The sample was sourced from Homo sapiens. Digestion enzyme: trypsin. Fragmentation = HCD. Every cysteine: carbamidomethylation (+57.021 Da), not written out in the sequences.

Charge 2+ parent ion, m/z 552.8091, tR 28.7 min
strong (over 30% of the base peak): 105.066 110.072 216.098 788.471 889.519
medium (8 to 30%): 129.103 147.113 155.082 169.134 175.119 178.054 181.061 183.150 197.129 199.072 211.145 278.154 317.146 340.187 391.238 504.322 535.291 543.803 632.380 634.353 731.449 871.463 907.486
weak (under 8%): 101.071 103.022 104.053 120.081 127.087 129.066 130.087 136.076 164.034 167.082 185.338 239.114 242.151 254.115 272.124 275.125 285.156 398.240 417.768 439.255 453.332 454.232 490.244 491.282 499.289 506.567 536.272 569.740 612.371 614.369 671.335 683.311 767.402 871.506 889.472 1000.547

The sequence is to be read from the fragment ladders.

The precursor has m/z 552.8091 and charge 2+, which gives a neutral mass of 1103.604 Da.

Series: y; read from: C-terminus; start: water plus a proton (19.018):
y1 147.113: +128.095 = K
y2 278.154: +131.041 = M
y3 391.238: +113.084 = L/I
y4 504.322: +113.084 = L/I
y5 632.380: +128.058 = Q
y6 731.449: +99.069 = V
y7 788.471: +57.022 = G
y8 889.519: +101.048 = T
Gap between the last y ion and the whole peptide (MH+): 215.09 = a gap consistent with N + T, or Q + S

Start at 1.007 (a proton) and follow the b series from the N-terminus:
b2 216.098: +215.091 = a gap consistent with N + T, or Q + S
b3 317.146: +101.048 = T

Putting the steps together: <215.091>TGVQLLMK. This is not a full sequence. Any L could be I.

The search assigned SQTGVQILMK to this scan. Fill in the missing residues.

SQ accounts for the 215.091 gap (calc. 215.091).
Whole peptide: calculated 1103.601 Da, measured 1103.604.

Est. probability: 99%
Peak identities:
ion	m/z
y(8)	889.52
b(2)	216.10
y(7)	788.47
y(1)	147.11
y(1)-H2O	129.10
b(2)-NH3	199.07
y(5)	632.38
y(2)	278.15
y(4)	504.32
y(3)	391.24
y(6)	731.45
prec-H2O²⁺	543.80
b(3)	317.15
internal GVQI	398.24
y(9)-NH3	1000.55
y(1)-NH3	130.09
immonium M	104.05
immonium Q	101.07
y(8)-H2O	871.51
internal GVQ	285.16
internal QI	242.15